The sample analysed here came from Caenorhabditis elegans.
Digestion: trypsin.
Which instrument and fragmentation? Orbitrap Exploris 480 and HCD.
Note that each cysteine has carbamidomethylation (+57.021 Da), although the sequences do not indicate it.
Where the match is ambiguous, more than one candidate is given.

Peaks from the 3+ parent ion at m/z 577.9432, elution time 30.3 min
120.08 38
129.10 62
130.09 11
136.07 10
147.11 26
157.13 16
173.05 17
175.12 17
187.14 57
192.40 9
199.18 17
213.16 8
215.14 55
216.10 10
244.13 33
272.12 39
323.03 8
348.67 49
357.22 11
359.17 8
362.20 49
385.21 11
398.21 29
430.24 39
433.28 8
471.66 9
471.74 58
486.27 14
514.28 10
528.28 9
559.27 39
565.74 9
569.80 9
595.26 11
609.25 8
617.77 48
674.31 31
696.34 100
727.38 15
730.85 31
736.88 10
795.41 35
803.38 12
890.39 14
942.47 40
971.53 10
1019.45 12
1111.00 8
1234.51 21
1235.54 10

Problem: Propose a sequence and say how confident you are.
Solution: N[Deamidated]GVIISQESHDEFQK - 98%

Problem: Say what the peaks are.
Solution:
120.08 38 Imm-F
129.10 62 y1-H2O
130.09 11 y1-NH3
136.07 10 n/a
147.11 26 y1
157.13 16 n/a
173.05 17 b2
175.12 17 n/a
187.14 57 n/a
192.40 9 n/a
199.18 17 n/a
213.16 8 n/a
215.14 55 n/a
216.10 10 n/a
244.13 33 a3
272.12 39 b3
323.03 8 n/a
348.67 49 n/a
357.22 11 n/a
359.17 8 n/a
362.20 49 n/a
385.21 11 b4
398.21 29 n/a
430.24 39 n/a
433.28 8 n/a
471.66 9 n/a
471.74 58 n/a
486.27 14 n/a
514.28 10 n/a
528.28 9 n/a
559.27 39 n/a
565.74 9 y9-NH3^2
569.80 9 n/a
595.26 11 n/a
609.25 8 n/a
617.77 48 y10^2
674.31 31 y11^2
696.34 100 n/a
727.38 15 n/a
730.85 31 y12^2
736.88 10 n/a
795.41 35 n/a
803.38 12 n/a
890.39 14 y7
942.47 40 n/a
971.53 10 n/a
1019.45 12 y8
1111.00 8 n/a
1234.51 21 n/a
1235.54 10 n/a

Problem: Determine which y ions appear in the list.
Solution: y1, y7, y8, y10, y11 and y12.

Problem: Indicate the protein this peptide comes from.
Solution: Kinesin-like protein (bmk-1, G5ECF4), residues 387 to 401.

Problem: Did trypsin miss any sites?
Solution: No site was missed.

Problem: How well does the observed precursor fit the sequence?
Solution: The error is -1.9 ppm relative to the theoretical m/z of 577.9443.